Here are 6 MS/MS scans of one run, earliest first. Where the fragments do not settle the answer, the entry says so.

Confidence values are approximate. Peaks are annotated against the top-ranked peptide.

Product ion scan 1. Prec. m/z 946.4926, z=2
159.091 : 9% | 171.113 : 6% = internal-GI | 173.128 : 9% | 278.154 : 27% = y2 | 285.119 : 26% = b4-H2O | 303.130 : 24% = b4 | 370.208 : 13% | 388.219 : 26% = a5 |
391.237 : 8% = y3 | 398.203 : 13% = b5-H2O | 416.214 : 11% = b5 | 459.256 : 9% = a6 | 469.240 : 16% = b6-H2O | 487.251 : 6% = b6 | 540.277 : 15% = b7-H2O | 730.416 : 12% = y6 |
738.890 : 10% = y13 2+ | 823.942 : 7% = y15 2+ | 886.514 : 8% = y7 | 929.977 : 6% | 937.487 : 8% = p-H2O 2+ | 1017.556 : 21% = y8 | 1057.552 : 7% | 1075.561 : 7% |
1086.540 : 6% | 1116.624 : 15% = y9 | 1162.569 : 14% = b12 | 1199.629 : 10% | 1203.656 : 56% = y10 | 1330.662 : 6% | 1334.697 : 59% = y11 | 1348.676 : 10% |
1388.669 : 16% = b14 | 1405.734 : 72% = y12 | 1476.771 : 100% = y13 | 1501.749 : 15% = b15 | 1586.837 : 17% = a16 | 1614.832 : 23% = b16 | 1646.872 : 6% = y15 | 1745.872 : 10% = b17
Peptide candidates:
1) SGTGIAAMSVMRPELIMK | fairly confident, 90%
Calculated monoisotopic mass: 1890.9729 Da; Mass error: -1.2 ppm; Backbone bonds with an ion: 14 of 17

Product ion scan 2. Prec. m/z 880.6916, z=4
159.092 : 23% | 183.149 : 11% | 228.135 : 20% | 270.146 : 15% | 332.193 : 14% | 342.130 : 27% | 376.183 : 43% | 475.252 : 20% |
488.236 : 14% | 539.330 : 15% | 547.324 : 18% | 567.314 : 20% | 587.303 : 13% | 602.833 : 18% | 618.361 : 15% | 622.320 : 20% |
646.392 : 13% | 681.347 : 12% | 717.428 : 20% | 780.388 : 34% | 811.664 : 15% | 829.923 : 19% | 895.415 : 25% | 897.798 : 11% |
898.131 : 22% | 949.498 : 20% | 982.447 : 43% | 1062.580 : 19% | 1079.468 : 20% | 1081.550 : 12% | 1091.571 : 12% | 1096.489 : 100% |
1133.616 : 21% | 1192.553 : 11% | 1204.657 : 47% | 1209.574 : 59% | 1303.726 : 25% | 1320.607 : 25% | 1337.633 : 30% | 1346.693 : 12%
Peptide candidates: no reliable match

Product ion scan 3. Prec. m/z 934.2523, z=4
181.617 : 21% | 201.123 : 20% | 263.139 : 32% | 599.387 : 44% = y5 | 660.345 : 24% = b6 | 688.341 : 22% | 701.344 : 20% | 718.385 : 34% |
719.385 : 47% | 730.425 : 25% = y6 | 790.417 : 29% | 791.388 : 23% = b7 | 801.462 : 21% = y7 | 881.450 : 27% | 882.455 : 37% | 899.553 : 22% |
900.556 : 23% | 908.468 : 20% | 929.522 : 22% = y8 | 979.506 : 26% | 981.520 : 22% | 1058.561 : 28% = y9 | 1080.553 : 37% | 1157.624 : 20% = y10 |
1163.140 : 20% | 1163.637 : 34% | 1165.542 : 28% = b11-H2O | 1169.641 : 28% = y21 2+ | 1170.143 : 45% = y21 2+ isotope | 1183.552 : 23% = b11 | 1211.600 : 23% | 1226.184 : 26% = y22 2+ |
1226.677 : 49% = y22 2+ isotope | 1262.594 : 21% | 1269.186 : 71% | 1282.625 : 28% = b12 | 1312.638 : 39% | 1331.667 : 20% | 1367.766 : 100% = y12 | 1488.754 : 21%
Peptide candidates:
1) FRDAAVMTFGSVLNGLETNTLKPLVEQAMPTLIR via the M+1 peak | fairly confident, 90%
Calculated monoisotopic mass: 3731.9743 Da; Backbone bonds with an ion: 12 of 33

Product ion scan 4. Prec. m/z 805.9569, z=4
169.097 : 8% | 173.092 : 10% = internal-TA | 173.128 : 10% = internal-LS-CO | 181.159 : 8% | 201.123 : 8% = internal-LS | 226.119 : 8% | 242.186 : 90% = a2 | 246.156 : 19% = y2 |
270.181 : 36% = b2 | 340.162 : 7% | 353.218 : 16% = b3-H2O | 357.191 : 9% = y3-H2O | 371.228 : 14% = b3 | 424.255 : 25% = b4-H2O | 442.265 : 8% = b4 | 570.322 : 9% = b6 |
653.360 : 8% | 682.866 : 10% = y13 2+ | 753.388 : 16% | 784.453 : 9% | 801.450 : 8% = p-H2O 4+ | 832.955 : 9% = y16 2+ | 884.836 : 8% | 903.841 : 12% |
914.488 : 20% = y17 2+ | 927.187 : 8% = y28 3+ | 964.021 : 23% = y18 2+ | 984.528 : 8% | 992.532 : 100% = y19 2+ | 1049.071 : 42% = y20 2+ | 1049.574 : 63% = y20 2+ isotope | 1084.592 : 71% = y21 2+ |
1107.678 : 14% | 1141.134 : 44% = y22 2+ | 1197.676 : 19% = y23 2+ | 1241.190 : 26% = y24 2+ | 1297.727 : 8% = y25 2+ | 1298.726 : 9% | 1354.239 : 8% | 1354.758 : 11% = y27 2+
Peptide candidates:
1) [Carbamidomethyl]-VLTAAGGLSLLALGVYTAKGATGVVSRYVEAR | leaning, 70%

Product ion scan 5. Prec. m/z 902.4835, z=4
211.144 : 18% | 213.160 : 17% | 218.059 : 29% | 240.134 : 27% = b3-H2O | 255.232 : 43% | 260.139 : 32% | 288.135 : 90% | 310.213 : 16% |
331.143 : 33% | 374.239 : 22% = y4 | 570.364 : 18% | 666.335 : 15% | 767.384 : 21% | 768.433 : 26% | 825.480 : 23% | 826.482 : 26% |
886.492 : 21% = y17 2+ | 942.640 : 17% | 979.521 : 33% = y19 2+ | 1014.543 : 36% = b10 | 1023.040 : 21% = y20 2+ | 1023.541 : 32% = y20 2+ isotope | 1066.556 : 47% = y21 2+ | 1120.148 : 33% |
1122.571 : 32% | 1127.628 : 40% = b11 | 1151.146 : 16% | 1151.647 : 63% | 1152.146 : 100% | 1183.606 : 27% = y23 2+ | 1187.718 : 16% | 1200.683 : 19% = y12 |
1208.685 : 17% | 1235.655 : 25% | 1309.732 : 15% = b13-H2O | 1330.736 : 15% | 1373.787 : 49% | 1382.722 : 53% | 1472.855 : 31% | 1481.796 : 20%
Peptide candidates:
1) GTVLIKSADELLSFSSGEESLLESQIKAIADAGVK via the M+1 peak | fairly confident, 90%
Calculated monoisotopic mass: 3604.9087 Da; Backbone bonds with an ion: 9 of 34

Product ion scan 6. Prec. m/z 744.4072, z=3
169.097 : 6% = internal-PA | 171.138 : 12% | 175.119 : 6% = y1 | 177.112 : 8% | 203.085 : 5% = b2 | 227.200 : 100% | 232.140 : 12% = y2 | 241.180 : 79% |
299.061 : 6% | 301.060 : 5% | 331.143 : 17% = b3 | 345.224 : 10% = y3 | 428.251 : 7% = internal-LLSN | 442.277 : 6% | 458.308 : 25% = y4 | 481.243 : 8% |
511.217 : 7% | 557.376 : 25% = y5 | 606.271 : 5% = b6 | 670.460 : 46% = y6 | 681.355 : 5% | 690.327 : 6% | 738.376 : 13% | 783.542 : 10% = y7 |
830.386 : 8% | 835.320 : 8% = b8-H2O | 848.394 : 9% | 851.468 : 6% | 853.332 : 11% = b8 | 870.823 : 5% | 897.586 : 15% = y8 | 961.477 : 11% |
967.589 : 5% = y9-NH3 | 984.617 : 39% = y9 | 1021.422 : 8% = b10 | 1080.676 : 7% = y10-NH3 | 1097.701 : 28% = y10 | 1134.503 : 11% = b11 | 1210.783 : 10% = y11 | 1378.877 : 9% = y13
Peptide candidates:
1) MAQFGASC[Carbamidomethyl]PALLSNILVLLGR | confident, 99%
Calculated monoisotopic mass: 2230.1966 Da; Mass error: +1.4 ppm; Backbone bonds with an ion: 15 of 20; Termini: one end was not made by the enzyme

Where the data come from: Biological source: Drosophila melanogaster. Sample conditions: material: ovary; genotype: transgenic Zucchini-TurboID; treatment: bait: Zucchini-TurboID; extract: streptavidin-enriched biotinylated peptides. Digestion protease: trypsin. Precursors were fragmented using HCD; instrument: Orbitrap Eclipse.